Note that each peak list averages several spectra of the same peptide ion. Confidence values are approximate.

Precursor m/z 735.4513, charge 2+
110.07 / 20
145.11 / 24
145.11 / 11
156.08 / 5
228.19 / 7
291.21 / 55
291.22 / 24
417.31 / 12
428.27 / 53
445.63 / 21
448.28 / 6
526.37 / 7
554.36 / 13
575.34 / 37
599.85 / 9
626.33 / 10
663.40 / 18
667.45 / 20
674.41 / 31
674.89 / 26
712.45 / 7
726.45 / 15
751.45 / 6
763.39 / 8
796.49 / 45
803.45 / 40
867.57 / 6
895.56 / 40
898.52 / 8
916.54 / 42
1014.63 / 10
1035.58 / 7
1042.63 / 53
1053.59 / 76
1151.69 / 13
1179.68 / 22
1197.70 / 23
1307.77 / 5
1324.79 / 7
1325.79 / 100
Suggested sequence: [+144.1021]-K[+144.1021]HLEVFHK[+144.1021] (confidence 99%)
Molecular formula: C61[13C]9H112N17[15N]3O14 | Calculated mass: 1468.8880 Da | Share of listed intensity explained: 69% | Bond coverage: 7 of 7
Matched peaks: y1 +K[+144.1021] (291.21); y2 +H (428.27); y3 +F (575.34); y4 +V (674.41); y5 +E (803.45); y6 +L (916.54); y7 +H (1053.59); b1 +[+144.1021]-K[+144.1021] (417.31); b2 +H (554.36); b3 +L (667.45); b4 +E (796.49); b5 +V (895.56); b5^2 (448.28); b6 +F (1042.63); b7 +H (1179.68); y6-H2O (898.52); y7-H2O (1035.58); a2 (526.37); a5 (867.57); a6 (1014.63); a7 (1151.69); prec-H2O^2 (726.45); immonium H (110.07); tag ion (145.11)

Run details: The sample originates from Plasmodium falciparum. MS2 fragmentation method: HCD.